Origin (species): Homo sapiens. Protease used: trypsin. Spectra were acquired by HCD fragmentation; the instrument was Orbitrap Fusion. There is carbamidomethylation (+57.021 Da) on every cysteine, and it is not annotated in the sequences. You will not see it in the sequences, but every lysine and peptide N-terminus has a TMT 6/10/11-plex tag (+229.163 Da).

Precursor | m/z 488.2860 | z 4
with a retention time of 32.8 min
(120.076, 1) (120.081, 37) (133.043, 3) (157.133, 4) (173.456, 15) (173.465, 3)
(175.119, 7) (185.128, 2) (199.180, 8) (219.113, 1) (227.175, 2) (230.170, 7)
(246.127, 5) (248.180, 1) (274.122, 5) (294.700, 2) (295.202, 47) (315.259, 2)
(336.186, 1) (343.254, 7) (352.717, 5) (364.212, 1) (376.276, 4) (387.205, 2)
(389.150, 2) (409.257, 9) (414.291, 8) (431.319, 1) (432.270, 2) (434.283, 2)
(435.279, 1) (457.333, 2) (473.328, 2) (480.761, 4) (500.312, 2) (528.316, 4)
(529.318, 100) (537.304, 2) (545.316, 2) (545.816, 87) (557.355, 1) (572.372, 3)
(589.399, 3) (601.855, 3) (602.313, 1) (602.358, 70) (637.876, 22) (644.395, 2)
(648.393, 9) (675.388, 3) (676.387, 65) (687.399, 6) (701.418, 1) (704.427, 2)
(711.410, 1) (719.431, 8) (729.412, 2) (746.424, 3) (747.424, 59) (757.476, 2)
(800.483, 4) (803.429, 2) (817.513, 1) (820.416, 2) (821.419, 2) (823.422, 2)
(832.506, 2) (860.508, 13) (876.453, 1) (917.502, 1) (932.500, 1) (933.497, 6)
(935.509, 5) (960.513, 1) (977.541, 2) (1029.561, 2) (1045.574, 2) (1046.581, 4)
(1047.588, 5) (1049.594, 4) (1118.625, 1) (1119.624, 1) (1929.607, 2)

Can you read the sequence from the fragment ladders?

The 4+ precursor ion, m/z 488.2860, has neutral mass 1949.115 Da.

y series, C-terminal end first, starting from the mass of water plus a proton (19.018):
y1 175.119: +156.101 = R
y3 589.399: +414.280 = a gap, perhaps G + K(+229.16)
y4 704.427: +115.028 = D
y5 817.513: +113.086 = L/I
y6 977.541: +160.028 = C(+57.02)
Mass difference, last y ion to MH+: 972.58 = an unassigned stretch

The b ladder begins at 1.007 (a proton) and is read from the N-terminus:
b1 343.254: +342.247 = L/I with the terminal +229.16
b2 414.291: +71.037 = A
b3 529.318: +115.027 = D
b4 676.387: +147.069 = F
b5 747.424: +71.037 = A
b6 860.508: +113.084 = L/I

Joining the ladders at b 860.508 and y 977.541: 113.08 = L/I

The steps fix LADFALLCLD[414.280]R, where a mass stands for residues that they leave open. L is written for L/I.

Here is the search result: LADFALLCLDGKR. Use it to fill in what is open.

414.280: GK[+229.1629], 414.279 by calculation
The peptide's calculated mass is 1949.117 Da.

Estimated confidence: 99%
Explained peaks:
529.32  b3
545.82  y7^2
602.36  y8^2
676.39  b4
747.42  b5
295.20  y3^2
120.08  immonium F
637.88  y9^2
860.51  b6
409.26  y5^2
648.39  a4
719.43  a5
414.29  b2
199.18  int(LL-CO)
343.25  b1
230.17  intact tag
175.12  y1
687.40  y4-NH3
352.72  y4^2
246.13  int(LC-CO)
274.12  int(LC)
800.48  y5-NH3
157.13  int(AL-CO)
480.76  y6-NH3^2
572.37  y3-NH3
589.40  y3
133.04  immonium C(cam)
977.54  y6
315.26  a1
537.30  y7-NH3^2
227.18  int(LL)
185.13  int(AL)
389.15  int(CLD)
387.21  int(LLC)
729.41  b5-H2O
704.43  y4
711.41  y10^2
960.51  y6-NH3
817.51  y5
219.11  int(FA)
364.21  y7^3